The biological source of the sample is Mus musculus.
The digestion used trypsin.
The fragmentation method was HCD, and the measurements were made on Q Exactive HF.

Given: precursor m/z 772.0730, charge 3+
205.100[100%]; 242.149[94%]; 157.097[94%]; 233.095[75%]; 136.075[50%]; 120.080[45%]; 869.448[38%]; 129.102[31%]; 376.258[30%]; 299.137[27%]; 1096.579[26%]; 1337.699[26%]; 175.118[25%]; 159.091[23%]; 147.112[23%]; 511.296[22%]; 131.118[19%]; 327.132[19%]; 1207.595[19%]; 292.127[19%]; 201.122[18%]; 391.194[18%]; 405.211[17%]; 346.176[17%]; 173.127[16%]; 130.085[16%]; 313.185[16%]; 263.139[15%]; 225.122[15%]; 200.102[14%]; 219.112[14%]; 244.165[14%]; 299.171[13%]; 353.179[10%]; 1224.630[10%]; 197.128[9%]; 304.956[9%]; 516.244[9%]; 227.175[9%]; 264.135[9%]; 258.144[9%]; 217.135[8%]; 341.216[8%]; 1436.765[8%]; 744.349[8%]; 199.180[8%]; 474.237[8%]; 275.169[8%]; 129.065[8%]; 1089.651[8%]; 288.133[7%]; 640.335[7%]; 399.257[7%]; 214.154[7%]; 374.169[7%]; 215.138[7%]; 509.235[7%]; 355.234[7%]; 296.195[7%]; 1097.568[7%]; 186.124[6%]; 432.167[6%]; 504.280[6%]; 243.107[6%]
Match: TMLQIQYVLQNLTQEHVQK
ID confidence: 99%
Mass error: -7.7 ppm; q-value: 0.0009; Source protein: Caprin-2 (Caprin2, Q05A80); Residues: 135-153; Measured neutral mass: 2313.197 Da
Identified fragments:
205.100[100%] = a2; 242.149[94%] = ?; 157.097[94%] = ?; 233.095[75%] = b2; 136.075[50%] = imm(Y); 120.080[45%] = ?; 869.448[38%] = y7; 129.102[31%] = y1-H2O; 376.258[30%] = ?; 299.137[27%] = ?; 1096.579[26%] = y9; 1337.699[26%] = y11; 175.118[25%] = ?; 159.091[23%] = ?; 147.112[23%] = y1; 511.296[22%] = y4; 131.118[19%] = ?; 327.132[19%] = ?; 1207.595[19%] = y10-NH3; 292.127[19%] = ?; 201.122[18%] = ?; 391.194[18%] = int QYV; 405.211[17%] = int IQY; 346.176[17%] = b3; 173.127[16%] = ?; 130.085[16%] = y1-NH3; 313.185[16%] = ?; 263.139[15%] = ?; 225.122[15%] = ?; 200.102[14%] = ?; 219.112[14%] = ?; 244.165[14%] = ?; 299.171[13%] = ?; 353.179[10%] = ?; 1224.630[10%] = y10; 197.128[9%] = ?; 304.956[9%] = ?; 516.244[9%] = ?; 227.175[9%] = ?; 264.135[9%] = ?; 258.144[9%] = y2-NH3; 217.135[8%] = ?; 341.216[8%] = int VLQ; 1436.765[8%] = y12; 744.349[8%] = ?; 199.180[8%] = ?; 474.237[8%] = b4; 275.169[8%] = y2; 129.065[8%] = ?; 1089.651[8%] = ?; 288.133[7%] = ?; 640.335[7%] = y5; 399.257[7%] = ?; 214.154[7%] = ?; 374.169[7%] = ?; 215.138[7%] = ?; 509.235[7%] = ?; 355.234[7%] = int LQI; 296.195[7%] = ?; 1097.568[7%] = ?; 186.124[6%] = ?; 432.167[6%] = ?; 504.280[6%] = int IQYV; 243.107[6%] = ?